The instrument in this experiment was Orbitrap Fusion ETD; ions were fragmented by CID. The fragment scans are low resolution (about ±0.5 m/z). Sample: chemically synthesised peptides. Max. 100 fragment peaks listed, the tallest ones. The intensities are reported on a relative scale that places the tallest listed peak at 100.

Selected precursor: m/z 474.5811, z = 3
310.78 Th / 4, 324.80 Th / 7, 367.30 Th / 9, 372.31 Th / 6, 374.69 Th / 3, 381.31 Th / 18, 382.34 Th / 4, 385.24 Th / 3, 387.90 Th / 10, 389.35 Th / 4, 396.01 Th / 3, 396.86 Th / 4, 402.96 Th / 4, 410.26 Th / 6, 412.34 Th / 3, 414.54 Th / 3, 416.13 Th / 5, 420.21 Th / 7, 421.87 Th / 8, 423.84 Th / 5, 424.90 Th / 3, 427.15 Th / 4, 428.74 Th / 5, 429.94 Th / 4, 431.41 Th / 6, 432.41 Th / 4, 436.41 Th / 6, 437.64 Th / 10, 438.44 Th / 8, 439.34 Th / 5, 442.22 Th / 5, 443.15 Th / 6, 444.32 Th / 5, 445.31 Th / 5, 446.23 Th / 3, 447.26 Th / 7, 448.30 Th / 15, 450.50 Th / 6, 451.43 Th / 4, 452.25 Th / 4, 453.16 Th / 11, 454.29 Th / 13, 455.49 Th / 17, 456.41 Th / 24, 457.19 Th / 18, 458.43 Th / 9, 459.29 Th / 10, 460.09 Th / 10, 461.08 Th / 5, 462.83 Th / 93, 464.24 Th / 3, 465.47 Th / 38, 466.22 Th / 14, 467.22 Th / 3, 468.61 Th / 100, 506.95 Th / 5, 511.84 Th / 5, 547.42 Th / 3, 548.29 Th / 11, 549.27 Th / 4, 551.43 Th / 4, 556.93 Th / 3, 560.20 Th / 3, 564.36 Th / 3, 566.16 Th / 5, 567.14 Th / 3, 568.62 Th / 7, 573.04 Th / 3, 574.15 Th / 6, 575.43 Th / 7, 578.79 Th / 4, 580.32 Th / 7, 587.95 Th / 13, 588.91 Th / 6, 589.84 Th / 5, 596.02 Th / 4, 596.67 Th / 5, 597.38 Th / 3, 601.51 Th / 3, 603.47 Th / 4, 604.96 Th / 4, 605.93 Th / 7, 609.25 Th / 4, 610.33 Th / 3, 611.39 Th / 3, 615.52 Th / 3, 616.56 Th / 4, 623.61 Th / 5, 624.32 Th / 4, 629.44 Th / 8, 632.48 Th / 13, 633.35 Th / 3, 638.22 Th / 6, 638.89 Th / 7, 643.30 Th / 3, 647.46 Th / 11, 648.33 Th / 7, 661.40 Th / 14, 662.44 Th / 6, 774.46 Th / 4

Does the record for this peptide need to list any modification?
No, nothing to report.

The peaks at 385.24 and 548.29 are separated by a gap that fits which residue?
The distance between the peaks is 163.05, which fits the residue mass of tyrosine (Y), 163.06.

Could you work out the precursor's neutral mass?
1420.721 Da, which is the difference m/z − 1.00728 multiplied by 3.

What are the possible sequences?
GTNHTHLLYHTK
Confidence: 99%

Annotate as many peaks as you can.
367.30 = y_3-H2O; 381.31 = b_7++; 385.24 = y_3; 387.90 = y_6++; 410.26 = b_4; 437.64 = b_8++; 456.41 = y_7++; 468.61 = p-H2O+++; 548.29 = y_4; 549.27 = y_4 M+1; 587.95 = b_10++; 629.44 = b_11-H2O++; 632.48 = y_10++; 661.40 = y_5; 662.44 = y_5 M+1; 774.46 = y_6

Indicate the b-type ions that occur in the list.
b4, b7, b8 and b10.

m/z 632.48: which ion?
m/z 632.48 is y_10++: the last 10 residues (NHTHLLYHTK), charge 2+.

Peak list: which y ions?
y3, y4, y5, y6, y7 and y10.

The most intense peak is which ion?
Assignment for m/z 468.61: p-H2O+++, i.e. the whole peptide after loss of water.